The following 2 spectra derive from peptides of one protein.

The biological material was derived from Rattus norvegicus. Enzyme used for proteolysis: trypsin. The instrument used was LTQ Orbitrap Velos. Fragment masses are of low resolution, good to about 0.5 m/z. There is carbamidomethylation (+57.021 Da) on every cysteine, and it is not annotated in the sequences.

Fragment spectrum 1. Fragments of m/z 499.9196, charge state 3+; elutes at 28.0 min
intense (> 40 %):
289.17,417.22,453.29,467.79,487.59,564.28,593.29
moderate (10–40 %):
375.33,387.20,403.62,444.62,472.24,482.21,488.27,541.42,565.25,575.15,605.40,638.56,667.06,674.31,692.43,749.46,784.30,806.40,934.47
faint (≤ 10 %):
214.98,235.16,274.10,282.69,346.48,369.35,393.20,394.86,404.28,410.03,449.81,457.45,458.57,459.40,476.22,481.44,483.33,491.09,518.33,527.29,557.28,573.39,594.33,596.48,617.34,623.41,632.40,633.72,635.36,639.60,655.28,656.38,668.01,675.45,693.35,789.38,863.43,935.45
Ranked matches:
#1 FSSATVVGNAFQGGR | 99%
What each peak is: 235.16 b_2 | 282.69 y_5 2+ | 289.17 y_3 | 375.33 y_7 2+ or b_8 2+ | 393.20 b_4 | 403.62 y_8 2+ | 417.22 y_4 | 453.29 y_9 2+ | 467.79 b_10 2+ | 476.22 b_5-H2O | 541.42 b_11 2+ | 564.28 y_5 | 565.25 y_5 13C | 593.29 b_6 | 594.33 b_6 13C | 605.40 b_12 2+ | 617.34 y_6-H2O | 632.40 y_13 2+ | 635.36 y_6 | 667.06 y_14-H2O 2+ | 674.31 b_7-H2O | 675.45 b_7-H2O 13C | 692.43 b_7 | 693.35 b_7 13C | 749.46 y_7 or b_8 | 789.38 y_8-NH3 | 806.40 y_8 | 863.43 b_9 | 934.47 b_10 | 935.45 b_10 13C

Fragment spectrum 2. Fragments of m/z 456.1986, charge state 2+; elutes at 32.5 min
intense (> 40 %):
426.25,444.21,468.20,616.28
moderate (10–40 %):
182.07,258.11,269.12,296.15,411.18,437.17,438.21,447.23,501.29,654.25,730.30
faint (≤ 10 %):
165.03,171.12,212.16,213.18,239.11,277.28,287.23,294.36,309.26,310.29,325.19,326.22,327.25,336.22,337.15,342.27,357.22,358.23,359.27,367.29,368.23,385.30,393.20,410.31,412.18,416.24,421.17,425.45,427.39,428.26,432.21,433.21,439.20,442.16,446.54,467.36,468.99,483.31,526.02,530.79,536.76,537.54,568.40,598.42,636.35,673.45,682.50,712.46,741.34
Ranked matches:
#1 GLSWGDGGY | 99%
What each peak is: 171.12 b_2 | 182.07 y_1 | 239.11 y_2 | 258.11 b_3 | 296.15 y_3 | 393.20 y_4-H2O | 411.18 y_4 | 412.18 y_4 13C | 426.25 b_4-H2O | 427.39 b_4-H2O 13C | 444.21 b_4 | 447.23 prec-H2O 2+ | 468.20 y_5 | 483.31 b_5-H2O | 501.29 b_5 | 616.28 b_6 | 654.25 y_6 | 730.30 b_8 | 741.34 y_7

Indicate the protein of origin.
Grifin (Grifin, O88644).

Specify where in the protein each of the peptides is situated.
FSSATVVGNAFQGGR (51-65), GLSWGDGGY (136-144).

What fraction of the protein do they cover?
They cover 17% of the protein, 24 of its 144 residues.